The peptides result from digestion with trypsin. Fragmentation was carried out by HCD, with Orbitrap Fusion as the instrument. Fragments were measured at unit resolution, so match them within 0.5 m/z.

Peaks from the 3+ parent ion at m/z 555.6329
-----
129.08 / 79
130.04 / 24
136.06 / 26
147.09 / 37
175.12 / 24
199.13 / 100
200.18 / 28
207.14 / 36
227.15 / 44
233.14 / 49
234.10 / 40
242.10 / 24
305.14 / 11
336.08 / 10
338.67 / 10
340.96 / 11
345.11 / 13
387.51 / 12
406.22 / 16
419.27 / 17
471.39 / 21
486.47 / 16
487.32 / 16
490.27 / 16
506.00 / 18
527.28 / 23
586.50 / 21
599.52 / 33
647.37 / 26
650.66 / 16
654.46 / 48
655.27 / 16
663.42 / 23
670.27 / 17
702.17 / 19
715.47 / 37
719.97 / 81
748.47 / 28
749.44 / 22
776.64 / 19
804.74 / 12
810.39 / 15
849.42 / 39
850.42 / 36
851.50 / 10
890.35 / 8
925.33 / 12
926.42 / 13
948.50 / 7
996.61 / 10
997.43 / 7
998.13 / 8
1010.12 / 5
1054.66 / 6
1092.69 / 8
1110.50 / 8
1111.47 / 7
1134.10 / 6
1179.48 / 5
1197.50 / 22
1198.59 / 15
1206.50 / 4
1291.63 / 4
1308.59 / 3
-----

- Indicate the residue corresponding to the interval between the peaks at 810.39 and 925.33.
  That is a gap of 114.94, so it matches aspartate (D) (residue mass 115.03).

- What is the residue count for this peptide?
  Residue count: 15.

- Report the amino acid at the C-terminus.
  It is lysine (K).

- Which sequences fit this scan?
  IILQSGKDDYINASK
Reliability: 0.99
Also possible: none

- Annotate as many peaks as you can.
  {"147.09": "y1", "305.14": "y3", "419.27": "y4", "810.39": "y7", "925.33": "y8", "1110.50": "y10", "1197.50": "y11", "599.52": "y11^2", "663.42": "y12^2", "719.97": "y13^2", "776.64": "y14^2", "227.15": "b2", "129.08": "y1-H2O", "1179.48": "y11-H2O", "1308.59": "y12-NH3", "654.46": "y12-H2O^2", "199.13": "a2", "527.28": "y9^2 or a5", "136.06": "immonium Y", "1111.47": "y10+i", "1198.59": "y11+i"}

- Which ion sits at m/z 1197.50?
  Ion y11 is the peak at m/z 1197.50: the last 11 residues (SGKDDYINASK), charge 1+.

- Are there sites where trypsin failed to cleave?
  Cleavage was missed after K7, for a total of 1.